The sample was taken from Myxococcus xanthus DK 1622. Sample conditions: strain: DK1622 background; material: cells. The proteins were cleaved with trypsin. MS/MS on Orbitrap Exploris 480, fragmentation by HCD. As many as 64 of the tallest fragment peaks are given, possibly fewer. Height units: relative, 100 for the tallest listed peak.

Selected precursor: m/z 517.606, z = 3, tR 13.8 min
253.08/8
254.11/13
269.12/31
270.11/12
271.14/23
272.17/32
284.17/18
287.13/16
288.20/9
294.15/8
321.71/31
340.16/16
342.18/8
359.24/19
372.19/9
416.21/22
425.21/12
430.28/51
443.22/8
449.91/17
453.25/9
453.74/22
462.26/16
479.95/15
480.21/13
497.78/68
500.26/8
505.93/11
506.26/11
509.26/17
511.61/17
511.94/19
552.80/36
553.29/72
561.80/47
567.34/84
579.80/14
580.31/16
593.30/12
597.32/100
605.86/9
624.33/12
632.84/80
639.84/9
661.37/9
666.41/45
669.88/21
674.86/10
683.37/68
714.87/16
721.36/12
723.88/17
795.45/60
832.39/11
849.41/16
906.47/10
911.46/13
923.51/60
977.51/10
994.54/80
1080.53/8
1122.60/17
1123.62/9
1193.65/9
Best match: NATAAQAQEVHAAIR
Assignment confidence: confident
Next best: none
Share of listed intensity explained: 73%
Cleavages seen: 12 of 14
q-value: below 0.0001
Protein match: Triosephosphate isomerase (tpiA, Q1D8I9)
Residues: 182-196
Protein's organism: Myxococcus xanthus
Observed mass: 1549.796 Da
Order taken from the database: N1-A2, I14-R15
Labelled peaks:
269.12,b3-H2O
270.11,b3-NH3
271.14,internal AAQ
284.17,y5++
287.13,b3
288.20,y2
340.16,b4-H2O
342.18,internal AAQA
359.24,y3
372.19,internal TAAQ
430.28,y4
453.25,y8-H2O++
453.74,y8-NH3++
462.26,y8++
497.78,y9++
511.61,precursor-H2O+++
511.94,precursor-H2O+++ isotope
552.80,y10-H2O++
553.29,y10-NH3++
561.80,y10++
567.34,y5
597.32,y11++
624.33,y12-NH3++
632.84,y12++
666.41,y6
674.86,y13-NH3++
683.37,y13++
795.45,y7
923.51,y8
977.51,y9-NH3
994.54,y9
1122.60,y10
1193.65,y11
Probably co-isolated: AIQQLGEM[Oxidation]K (2+, m/z 517.27): y2 294.15, y4 480.21, y5 593.30, y6 721.36, y7 849.41